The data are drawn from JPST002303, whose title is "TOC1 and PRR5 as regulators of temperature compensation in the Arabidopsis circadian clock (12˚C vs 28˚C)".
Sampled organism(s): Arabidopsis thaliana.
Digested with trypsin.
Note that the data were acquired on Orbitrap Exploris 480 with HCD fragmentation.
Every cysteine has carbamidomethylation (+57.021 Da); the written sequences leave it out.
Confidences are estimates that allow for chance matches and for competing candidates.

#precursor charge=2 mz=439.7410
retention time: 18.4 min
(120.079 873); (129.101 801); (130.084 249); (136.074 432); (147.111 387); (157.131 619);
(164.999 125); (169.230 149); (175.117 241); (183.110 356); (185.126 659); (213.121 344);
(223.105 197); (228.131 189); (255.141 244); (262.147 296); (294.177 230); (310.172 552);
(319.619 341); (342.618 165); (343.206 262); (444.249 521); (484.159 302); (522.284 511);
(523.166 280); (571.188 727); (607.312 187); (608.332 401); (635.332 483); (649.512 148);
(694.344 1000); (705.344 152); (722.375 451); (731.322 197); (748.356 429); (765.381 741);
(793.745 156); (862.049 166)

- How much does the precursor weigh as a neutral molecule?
  First m/z − 1.00728, then × 2: 877.467 Da.

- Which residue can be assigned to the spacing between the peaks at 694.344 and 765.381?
  Subtraction gives 71.037, which matches the residue mass of alanine (A) (71.037).

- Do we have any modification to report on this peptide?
  No, none.

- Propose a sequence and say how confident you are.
  LASYTAPR - confident

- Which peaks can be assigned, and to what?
  y6+ at 694.34 | y7+ at 765.38 | b2+ at 185.13 | a2+ at 157.13 | y4+ at 444.25 | Y immonium at 136.07 | y7-NH3+ at 748.36 | y3+ at 343.21 | y2-NH3+ at 255.14 | y1+ at 175.12

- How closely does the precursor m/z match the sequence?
  That is an error of +1.9 ppm, since the calculated m/z is 439.7402.

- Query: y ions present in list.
  y1, y3, y4, y6 and y7.

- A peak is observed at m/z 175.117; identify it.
  m/z 175.117 is due to y1+, that is, the last residue (R), charge 1+.